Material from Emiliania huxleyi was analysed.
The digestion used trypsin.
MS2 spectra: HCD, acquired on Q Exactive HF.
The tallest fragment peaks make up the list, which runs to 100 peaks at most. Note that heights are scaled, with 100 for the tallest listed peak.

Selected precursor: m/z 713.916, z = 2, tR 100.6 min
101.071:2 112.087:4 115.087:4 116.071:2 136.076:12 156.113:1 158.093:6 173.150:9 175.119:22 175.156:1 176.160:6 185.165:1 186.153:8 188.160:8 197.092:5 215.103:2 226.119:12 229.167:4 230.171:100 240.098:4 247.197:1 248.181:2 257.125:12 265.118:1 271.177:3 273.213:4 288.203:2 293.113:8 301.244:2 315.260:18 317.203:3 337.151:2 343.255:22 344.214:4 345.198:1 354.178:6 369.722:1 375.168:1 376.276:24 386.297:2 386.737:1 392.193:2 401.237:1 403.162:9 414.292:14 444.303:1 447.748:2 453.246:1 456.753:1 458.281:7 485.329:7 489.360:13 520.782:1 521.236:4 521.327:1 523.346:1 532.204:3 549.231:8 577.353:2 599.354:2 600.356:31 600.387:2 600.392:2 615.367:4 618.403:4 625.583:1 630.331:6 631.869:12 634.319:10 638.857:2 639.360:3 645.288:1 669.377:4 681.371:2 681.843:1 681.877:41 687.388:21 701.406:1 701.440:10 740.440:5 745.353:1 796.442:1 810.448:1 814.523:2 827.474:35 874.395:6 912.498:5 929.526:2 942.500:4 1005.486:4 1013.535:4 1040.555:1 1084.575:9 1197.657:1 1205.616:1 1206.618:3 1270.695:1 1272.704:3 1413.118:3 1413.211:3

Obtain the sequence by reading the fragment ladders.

From precursor m/z 713.916 and charge 2+, the neutral mass comes to 1425.817 Da.

From a start of water plus a proton (19.018), the y ions read from the C-terminal end:
y1 175.119: +156.101 = R
y2 288.203: +113.084 = L/I
y? 740.440: +452.237 = a stretch that the mass alone does not identify
y? 827.474: +87.034 = S
y? 942.500: +115.026 = D
y? 1013.535: +71.035 = A
y? 1084.575: +71.040 = A
Going from the last y ion to the whole peptide (MH+): 342.25 = L/I with the terminal +229.16

Starting from a proton (1.007), the b series reads from the N-terminus:
b1 343.255: +342.248 = L/I with the terminal +229.16
b2 414.292: +71.037 = A
b3 485.329: +71.037 = A
b4 600.356: +115.027 = D
b5 687.388: +87.032 = S
b7 912.498: +225.110 = possibly P + Q
b8 1040.555: +128.057 = Q
The last b ion falls 368.26 short of MH+ minus water, which corresponds to a stretch that the mass alone does not identify

Joining the ladders at b 1040.555 and y 288.203: 99.07 = V

That gives [+229.1629]-LAADS{225.110}QVLR; these steps do not settle the rest. Each L may be isoleucine.

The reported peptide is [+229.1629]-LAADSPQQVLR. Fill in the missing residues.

- PQ: calculated 225.111, observed 225.110
Its calculated mass is 1425.814 Da, and the precursor gives 1425.817.

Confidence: very strong, 99%
Fragment annotation:
101.071	imm(Q)
112.087	imm(R-NH3)
158.093	y1-NH3
175.119	y1
230.171	tag ion
271.177	y2-NH3
288.203	y2
315.260	a1
343.255	b1
354.178	int PQQ
386.297	a2
414.292	b2
453.246	int PQQV
485.329	b3
600.356	b4
669.377	b5-H2O
687.388	b5
740.440	y6
810.448	y7-NH3
827.474	y7
912.498	b7
942.500	y8
1013.535	y9
1040.555	b8
1084.575	y10